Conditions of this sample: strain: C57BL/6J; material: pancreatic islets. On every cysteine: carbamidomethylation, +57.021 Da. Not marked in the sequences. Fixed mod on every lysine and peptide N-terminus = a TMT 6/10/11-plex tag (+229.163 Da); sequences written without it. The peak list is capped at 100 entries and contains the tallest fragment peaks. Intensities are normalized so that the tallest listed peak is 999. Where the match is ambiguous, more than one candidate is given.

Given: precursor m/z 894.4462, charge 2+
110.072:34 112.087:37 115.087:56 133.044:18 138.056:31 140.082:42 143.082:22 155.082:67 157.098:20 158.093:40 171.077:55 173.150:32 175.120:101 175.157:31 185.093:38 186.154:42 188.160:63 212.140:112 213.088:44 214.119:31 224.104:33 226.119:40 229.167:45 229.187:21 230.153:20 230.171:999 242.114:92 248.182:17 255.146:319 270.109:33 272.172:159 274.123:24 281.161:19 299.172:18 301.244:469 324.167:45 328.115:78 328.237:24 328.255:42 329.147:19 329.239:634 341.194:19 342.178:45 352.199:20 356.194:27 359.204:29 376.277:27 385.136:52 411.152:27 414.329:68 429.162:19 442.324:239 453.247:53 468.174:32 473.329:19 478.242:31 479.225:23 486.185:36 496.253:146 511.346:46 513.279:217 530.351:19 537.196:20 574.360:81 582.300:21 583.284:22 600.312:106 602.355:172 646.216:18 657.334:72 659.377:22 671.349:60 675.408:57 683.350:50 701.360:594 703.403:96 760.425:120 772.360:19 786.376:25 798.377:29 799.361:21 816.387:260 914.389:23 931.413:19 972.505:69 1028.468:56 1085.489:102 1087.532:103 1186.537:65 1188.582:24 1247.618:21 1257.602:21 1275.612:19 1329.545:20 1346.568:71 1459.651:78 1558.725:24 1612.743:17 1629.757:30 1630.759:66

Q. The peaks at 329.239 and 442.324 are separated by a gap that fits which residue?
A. The step is 113.085; leucine or isoleucine (L/I) has residue mass 113.084 and matches it.

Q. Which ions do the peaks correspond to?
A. 175.120 y1; 272.172 y2; 359.204 y3; 513.279 y5; 600.312 y6; 701.360 y7; 816.387 y8; 931.413 y9; 1028.468 y10; 1085.489 y11; 1186.537 y12; 1346.568 y13; 1459.651 y14; 329.239 b1; 442.324 b2; 602.355 b3; 703.403 b4; 760.425 b5; 972.505 b7; 1087.532 b8; 1188.582 b9; 1275.612 b10; 158.093 y1-NH3; 255.146 y2-NH3; 341.194 y3-H2O; 342.178 y3-NH3; 496.253 y5-NH3; 582.300 y6-H2O; 583.284 y6-NH3; 683.350 y7-H2O; 798.377 y8-H2O; 799.361 y8-NH3; 914.389 y9-NH3; 1329.545 y13-NH3; 1257.602 b10-H2O; 301.244 a1; 414.329 a2; 574.360 a3; 675.408 a4; 1247.618 a10; 155.082 internal GP; 157.098 internal SP-CO; 185.093 internal SP; 213.088 internal PN[Deamidated]; 224.104 internal SPG-H2O; 242.114 internal SPG; 270.109 internal GPN[Deamidated]; 274.123 internal IC; 328.115 internal PN[Deamidated]D; 329.147 internal SPGS; 385.136 internal GPN[Deamidated]D; 429.162 internal PN[Deamidated]DT; 112.087 imm R-NH3; 133.044 imm C(cam); 230.171 intact tag

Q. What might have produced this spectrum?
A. VICTGPN[Deamidated]DTSPGSPR
Match confidence: very high

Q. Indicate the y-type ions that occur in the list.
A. y1, y2, y3, y5, y6, y7, y8, y9, y10, y11, y12, y13 and y14.

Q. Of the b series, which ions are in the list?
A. b1, b2, b3, b4, b5, b7, b8, b9 and b10.

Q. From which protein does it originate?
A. Glutamate receptor ionotropic, NMDA 1 (Grin1, P35438), residues 434 to 448.